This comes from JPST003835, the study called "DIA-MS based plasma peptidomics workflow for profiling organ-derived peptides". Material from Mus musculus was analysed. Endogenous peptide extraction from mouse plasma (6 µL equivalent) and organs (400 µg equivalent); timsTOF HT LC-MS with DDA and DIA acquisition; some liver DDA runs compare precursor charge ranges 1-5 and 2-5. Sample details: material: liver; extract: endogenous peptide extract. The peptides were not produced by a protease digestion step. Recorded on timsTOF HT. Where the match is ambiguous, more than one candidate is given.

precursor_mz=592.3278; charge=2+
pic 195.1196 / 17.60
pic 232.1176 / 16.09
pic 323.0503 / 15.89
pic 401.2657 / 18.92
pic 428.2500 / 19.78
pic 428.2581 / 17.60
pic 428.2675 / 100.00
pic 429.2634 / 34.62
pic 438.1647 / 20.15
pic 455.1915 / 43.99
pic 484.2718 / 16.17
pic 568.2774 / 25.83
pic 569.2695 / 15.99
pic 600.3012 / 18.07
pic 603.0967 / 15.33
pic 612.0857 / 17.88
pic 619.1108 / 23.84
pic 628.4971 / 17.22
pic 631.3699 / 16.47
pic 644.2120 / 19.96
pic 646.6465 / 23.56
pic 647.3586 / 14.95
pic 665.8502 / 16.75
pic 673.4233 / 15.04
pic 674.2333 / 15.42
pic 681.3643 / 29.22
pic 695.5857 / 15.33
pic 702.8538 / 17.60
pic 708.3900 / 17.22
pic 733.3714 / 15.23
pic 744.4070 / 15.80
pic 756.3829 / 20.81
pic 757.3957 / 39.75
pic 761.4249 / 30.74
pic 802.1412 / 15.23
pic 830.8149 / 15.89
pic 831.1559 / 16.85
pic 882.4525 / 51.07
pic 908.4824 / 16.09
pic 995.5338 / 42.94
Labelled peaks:
y7 756.38
b3 +KWL 428.27
b7 882.45
b8 +L 995.53
int. PQND 455.19
First choice: KWLPQNDLLG
ID confidence: 0.45
Competing matches: KWIPQNDLLG (prob. 0.45)
Precursor neutral mass: 1182.641 Da